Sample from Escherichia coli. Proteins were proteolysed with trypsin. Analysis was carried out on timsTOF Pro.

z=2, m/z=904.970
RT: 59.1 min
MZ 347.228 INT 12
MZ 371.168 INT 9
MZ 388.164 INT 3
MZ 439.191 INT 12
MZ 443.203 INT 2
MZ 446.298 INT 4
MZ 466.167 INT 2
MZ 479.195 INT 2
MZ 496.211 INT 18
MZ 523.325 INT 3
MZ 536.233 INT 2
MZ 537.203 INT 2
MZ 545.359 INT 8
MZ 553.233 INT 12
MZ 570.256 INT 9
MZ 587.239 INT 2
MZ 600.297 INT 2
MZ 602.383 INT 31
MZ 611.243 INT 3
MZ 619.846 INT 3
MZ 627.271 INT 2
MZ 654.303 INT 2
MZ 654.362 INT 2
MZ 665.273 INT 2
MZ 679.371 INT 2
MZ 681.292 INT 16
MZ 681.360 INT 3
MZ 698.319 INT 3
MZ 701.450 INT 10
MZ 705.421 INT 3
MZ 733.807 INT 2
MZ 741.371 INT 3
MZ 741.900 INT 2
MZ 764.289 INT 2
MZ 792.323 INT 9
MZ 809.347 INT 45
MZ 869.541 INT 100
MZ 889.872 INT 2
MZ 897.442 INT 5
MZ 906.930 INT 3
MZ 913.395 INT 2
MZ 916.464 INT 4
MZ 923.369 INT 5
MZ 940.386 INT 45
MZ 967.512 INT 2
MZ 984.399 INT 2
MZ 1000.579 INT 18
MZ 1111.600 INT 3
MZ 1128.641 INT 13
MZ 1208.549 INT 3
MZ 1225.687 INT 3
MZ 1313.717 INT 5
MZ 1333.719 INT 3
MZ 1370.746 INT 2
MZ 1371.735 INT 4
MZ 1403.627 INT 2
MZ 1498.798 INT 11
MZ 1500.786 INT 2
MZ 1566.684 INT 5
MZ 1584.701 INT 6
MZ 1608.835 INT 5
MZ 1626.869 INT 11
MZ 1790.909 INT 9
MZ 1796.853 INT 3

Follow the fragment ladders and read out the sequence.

Neutral precursor mass: 1807.925 Da, from m/z 904.970 at charge 2+.

From a start of water plus a proton (19.018), the y ions read from the C-terminal end:
y ion 347.228: +328.210 = an unresolved gap
y ion 446.298: +99.070 = V
y ion 545.359: +99.061 = V
y ion 602.383: +57.024 = G
y ion 701.450: +99.067 = V
y ion 869.541: +168.091 = a gap that may be A + P (this step gives no order)
y ion 1000.579: +131.038 = M
y ion 1128.641: +128.062 = Q
y ion 1313.717: +185.076 = a gap that may be A + N, or G + Q (this step gives no order)
y ion 1370.746: +57.029 = G
y ion 1498.798: +128.052 = Q
y ion 1626.869: +128.071 = Q
Difference between MH+ and the last y ion: 182.06 = an unresolved gap

b series (read from the N-terminus; start 1.007, a proton):
b ion 439.191: +438.184 = an unresolved gap
b ion 496.211: +57.020 = G
b ion 553.233: +57.022 = G
b ion 681.292: +128.059 = Q
b ion 809.347: +128.055 = Q
b ion 940.386: +131.039 = M

Together the steps give {182.06}QQGGQQM{168.091}VGVV{328.210}, with each open stretch written as its mass.

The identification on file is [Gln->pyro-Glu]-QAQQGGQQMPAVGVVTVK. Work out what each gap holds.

- [Gln->pyro-Glu]-QA: calculated 182.069, observed 182.06
- PA: calculated 168.090, observed 168.091
- TVK: calculated 328.211, observed 328.210
Total: 1807.925 Da calculated, 1807.925 Da from the precursor.

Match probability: 99%
Assigned peaks:
347.228  y3
371.168  int(QQGG)
388.164  int(QQM)
439.191  b4
446.298  y4
496.211  b5
545.359  y5
553.233  b6
602.383  y6
619.846  y12-H2O++
681.292  b7
701.450  y7
792.323  b8-NH3
809.347  b8
869.541  y9
923.369  b9-NH3
940.386  b9
1000.579  y10
1111.600  y11-NH3
1128.641  y11
1313.717  y13
1370.746  y14
1498.798  y15
1608.835  y16-H2O
1626.869  y16